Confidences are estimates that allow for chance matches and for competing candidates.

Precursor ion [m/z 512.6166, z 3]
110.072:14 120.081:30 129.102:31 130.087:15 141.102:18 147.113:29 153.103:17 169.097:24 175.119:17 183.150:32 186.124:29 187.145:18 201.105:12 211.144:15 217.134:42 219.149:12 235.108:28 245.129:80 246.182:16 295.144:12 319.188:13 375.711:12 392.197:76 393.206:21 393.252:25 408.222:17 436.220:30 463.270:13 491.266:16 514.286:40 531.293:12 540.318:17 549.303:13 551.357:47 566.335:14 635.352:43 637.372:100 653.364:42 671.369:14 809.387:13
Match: [+57.0215]-EGVKLSPMPFFVK, long shot, 35%; EGVK[+57.0215]LSPMPFFVK, long shot, 25%; anything else, toss-up, 40%
Neutral mass: 1534.828 Da
Marked peaks (top candidate):
110.072 14 none
120.081 30 imm F
129.102 31 y1-H2O
130.087 15 y1-NH3
141.102 18 none
147.113 29 y1
153.103 17 none
169.097 24 none
175.119 17 none
183.150 32 none
186.124 29 none
187.145 18 none
201.105 12 none
211.144 15 none
217.134 42 none
219.149 12 none
235.108 28 none
245.129 80 none
246.182 16 y2
295.144 12 none
319.188 13 y5++
375.711 12 b7-H2O++
392.197 76 internal PFF
393.206 21 none
393.252 25 y3
408.222 17 none
436.220 30 none
463.270 13 none
491.266 16 internal PFFV
514.286 40 none
531.293 12 none
540.318 17 y4
549.303 13 none
551.357 47 none
566.335 14 b5-H2O
635.352 43 none
637.372 100 y5
653.364 42 b6-H2O
671.369 14 b6
809.387 13 none

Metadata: Species: Streptomyces peucetius subsp. caesius. Biomass lysed in SDS buffer, chloroform-methanol precipitation, RapiGest, DTT/iodoacetamide, trypsin digestion, StageTip C18 desalting; nanoLC (HSS T3 C18) on Q Exactive HF, positive DDA, MaxQuant LFQ. The peptides result from digestion with trypsin. Run on Q Exactive HF, fragmented with HCD.